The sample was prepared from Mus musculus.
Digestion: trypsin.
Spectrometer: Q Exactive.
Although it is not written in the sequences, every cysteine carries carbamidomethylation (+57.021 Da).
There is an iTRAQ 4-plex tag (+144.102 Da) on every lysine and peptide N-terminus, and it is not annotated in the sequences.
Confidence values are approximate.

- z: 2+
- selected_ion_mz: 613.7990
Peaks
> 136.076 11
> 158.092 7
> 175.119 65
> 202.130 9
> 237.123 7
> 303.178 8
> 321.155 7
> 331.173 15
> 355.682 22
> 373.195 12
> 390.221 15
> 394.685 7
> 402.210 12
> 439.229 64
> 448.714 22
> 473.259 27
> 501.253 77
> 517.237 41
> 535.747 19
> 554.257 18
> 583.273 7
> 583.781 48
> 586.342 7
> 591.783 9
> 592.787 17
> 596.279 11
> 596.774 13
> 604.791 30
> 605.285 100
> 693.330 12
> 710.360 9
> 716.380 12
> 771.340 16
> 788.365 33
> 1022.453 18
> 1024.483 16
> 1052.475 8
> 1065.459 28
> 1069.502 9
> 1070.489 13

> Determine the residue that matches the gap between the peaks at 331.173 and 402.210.
With a residue mass of 71.037, alanine (A) matches the gap of 71.037.

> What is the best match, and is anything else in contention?
  GEADRDTYR - high

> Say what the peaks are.
605.285 → prec-NH3²⁺
175.119 → y1
439.229 → y3
517.237 → b4
788.365 → b6
604.791 → prec-H2O²⁺
448.714 → y7²⁺
355.682 → y5²⁺
554.257 → y4
771.340 → b6-NH3
1024.483 → a8
331.173 → b2
402.210 → b3
693.330 → y5-NH3
136.076 → imm Y
710.360 → y5
202.130 → b1
1052.475 → b8
303.178 → a2
158.092 → y1-NH3
394.685 → b6²⁺
321.155 → y2-NH3

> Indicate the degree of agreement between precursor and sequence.
By calculation the m/z is 613.7977, which means an error of +2.1 ppm.

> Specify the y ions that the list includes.
y1, y3, y4, y5 and y7.

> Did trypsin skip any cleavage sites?
Yes: after R5 (1 in all).

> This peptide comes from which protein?
Small ribosomal subunit protein eS10 (Rps10, P63325), residues 120 to 128; number of other genes with the same peptide: 1.